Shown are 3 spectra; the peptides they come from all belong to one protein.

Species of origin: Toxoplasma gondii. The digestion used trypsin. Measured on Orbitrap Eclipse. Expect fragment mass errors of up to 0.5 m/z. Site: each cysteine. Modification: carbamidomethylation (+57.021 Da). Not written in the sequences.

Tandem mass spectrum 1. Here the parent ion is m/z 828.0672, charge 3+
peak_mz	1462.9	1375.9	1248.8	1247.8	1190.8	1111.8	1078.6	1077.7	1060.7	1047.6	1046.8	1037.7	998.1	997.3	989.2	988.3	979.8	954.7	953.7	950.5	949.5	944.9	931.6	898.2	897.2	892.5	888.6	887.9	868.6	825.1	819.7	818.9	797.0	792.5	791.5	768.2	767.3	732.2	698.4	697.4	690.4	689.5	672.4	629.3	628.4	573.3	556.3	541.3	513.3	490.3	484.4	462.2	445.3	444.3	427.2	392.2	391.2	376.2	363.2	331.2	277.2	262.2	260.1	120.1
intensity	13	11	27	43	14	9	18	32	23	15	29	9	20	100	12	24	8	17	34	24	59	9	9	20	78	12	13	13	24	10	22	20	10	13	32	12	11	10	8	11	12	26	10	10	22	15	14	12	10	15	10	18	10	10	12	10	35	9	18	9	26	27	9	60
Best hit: GGFEVSLGSDASQGLQGTYSGSHLK, 99%
Assigned peaks: immonium F = 120.1, b3 = 262.2, b4 = 391.2, b4 M+1 = 392.2, y4 = 484.4, b5 = 490.3, y5 = 541.3, y6 = 628.4, y6 M+1 = 629.3, b7-H2O = 672.4, y14^2 = 732.2, y15^2 or b16^2 = 767.3, y7 = 791.5, y7 M+1 = 792.5, y16^2 = 825.1, y17^2 = 868.6, y8 = 892.5, y18^2 = 897.2, y9-H2O or b10-H2O = 931.6, y9 or b10 = 949.5, y19^2 = 953.7, y20^2 = 997.3, y21-H2O^2 = 1037.7, y21^2 = 1046.8, y10 = 1077.7, y10 M+1 = 1078.6, y11 = 1190.8, y12 = 1247.8, y12 M+1 = 1248.8, y13 = 1375.9, y14 = 1462.9

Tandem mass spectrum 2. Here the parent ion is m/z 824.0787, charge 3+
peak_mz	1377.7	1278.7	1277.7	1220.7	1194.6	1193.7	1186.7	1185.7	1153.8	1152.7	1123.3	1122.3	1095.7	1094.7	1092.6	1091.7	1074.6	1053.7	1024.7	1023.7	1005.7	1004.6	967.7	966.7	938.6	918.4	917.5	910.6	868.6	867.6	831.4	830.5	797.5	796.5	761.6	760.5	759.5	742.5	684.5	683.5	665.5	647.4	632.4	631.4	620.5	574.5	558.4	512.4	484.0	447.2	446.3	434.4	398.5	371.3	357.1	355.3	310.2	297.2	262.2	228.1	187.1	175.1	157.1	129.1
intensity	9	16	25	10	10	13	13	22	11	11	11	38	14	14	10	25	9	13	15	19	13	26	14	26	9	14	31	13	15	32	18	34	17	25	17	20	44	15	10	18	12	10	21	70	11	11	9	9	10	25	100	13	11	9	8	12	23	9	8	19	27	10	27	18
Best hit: GVAPPDPLYIAVGESSSAQGQPSSR, 99%
Assigned peaks: a2 = 129.1, b2 or y1-H2O = 157.1, y1 = 175.1, b3 = 228.1, y2 = 262.2, y4 = 446.3, y4 M+1 = 447.2, y5 = 574.5, y6 = 631.4, y6 M+1 = 632.4, y7 = 759.5, y7 M+1 = 760.5, y8 = 830.5, y8 M+1 = 831.4, b9 = 910.6, y9 = 917.5, y9 M+1 = 918.4, y10 = 1004.6, y10 M+1 = 1005.7, b10 = 1023.7, b10 M+1 = 1024.7, y11 = 1091.7, y11 M+1 = 1092.6, b11 = 1094.7, y22^2 = 1122.3, b12 = 1193.7, b12 M+1 = 1194.6, y12 = 1220.7, y13 = 1277.7, y13 M+1 = 1278.7

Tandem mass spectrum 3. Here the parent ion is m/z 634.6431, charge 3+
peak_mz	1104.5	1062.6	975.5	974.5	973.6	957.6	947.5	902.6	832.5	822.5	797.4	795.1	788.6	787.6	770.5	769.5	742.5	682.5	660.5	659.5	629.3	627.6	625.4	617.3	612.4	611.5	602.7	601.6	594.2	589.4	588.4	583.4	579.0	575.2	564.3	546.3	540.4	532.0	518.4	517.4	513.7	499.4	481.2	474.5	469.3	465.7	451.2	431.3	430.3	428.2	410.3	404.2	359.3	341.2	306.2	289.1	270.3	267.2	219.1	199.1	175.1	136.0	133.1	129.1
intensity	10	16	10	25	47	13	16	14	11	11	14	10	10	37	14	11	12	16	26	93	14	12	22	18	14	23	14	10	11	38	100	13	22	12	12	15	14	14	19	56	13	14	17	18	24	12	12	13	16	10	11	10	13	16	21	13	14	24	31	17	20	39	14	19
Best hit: GTPTAAQAAADCQAASAALR, 99%
Assigned peaks: y1 = 175.1, y2-H2O = 270.3, y3 = 359.3, b5-H2O = 410.3, b5 = 428.2, y4 = 430.3, b11-H2O^2 = 469.3, y9^2 = 474.5, b6 or y5-H2O = 499.4, y5 = 517.4, y5 M+1 = 518.4, y10^2 = 532.0, y6 = 588.4, y6 M+1 = 589.4, y7 = 659.5, y7 M+1 = 660.5, b9 or y8-H2O = 769.5, y8-NH3 = 770.5, y8 = 787.6, y8 M+1 = 788.6, b10-H2O = 822.5, y9 = 947.5, y10 = 1062.6

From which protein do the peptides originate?
Uncharacterized protein (TGME49_214880, S8GDJ8).

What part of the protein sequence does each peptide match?
GGFEVSLGSDASQGLQGTYSGSHLK (540-564), GVAPPDPLYIAVGESSSAQGQPSSR (595-619), GTPTAAQAAADCQAASAALR (672-691).

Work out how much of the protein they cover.
The peptides cover 70 of the 931 residues, i.e. 8%.